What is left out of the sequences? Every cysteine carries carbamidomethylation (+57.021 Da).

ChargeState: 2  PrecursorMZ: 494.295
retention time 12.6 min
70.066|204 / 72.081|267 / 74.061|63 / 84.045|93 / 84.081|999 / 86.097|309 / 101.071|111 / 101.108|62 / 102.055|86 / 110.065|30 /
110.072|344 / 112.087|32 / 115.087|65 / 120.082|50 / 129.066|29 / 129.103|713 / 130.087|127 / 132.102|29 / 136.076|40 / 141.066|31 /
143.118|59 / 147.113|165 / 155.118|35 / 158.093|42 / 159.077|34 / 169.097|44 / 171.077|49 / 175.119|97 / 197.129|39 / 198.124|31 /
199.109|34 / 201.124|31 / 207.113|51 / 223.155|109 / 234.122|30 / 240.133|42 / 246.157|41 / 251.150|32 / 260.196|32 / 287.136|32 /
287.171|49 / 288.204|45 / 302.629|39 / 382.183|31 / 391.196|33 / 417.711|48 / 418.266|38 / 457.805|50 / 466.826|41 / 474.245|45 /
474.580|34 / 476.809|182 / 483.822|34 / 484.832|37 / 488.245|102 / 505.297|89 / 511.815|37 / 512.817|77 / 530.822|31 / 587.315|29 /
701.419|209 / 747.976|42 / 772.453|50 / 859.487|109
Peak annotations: {"147.113": "y1", "260.196": "y2", "418.266": "y4", "505.297": "y5", "701.419": "y7", "772.453": "y8", "859.487": "y9", "287.171": "b3", "129.103": "y1-H2O", "130.087": "y1-NH3", "198.124": "b2-H2O", "199.109": "b2-NH3", "101.108": "a1", "70.066": "imm(P)", "72.081": "imm(V)", "74.061": "imm(T)", "84.081": "imm(K-NH3)", "86.097": "imm(L/I)"}
Interpretation: KSAPVSTGIK, 99%
Chemical formula: C43H78N12O14
Monoisotopic mass: 986.5760 Da
Bond coverage: 7 of 9

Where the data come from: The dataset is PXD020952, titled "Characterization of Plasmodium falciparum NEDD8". organism=Plasmodium falciparum D10. Saponin-isolated asynchronous erythrocytic parasites lysed; anti-HA immunoprecipitation with protein A/G magnetic beads; eluate briefly run into SDS-PAGE, in-gel trypsin digestion, C18 ZipTip desalting; LC-MS/MS on Q Exactive HF with HCD. Sample details: strain: D10; material: asexual erythrocytic stage parasites (saponin-isolated); genotype: expressing HA-tagged PfNEDD8; treatment: anti-HA immunoprecipitation; medium: RPMI1640-albumax in human erythrocytes; time: asynchronous culture; extract: anti-HA immunoprecipitate, in-gel trypsin digest. Digestion of the proteins employed trypsin. Spectra from Q Exactive HF, fragmentation method HCD.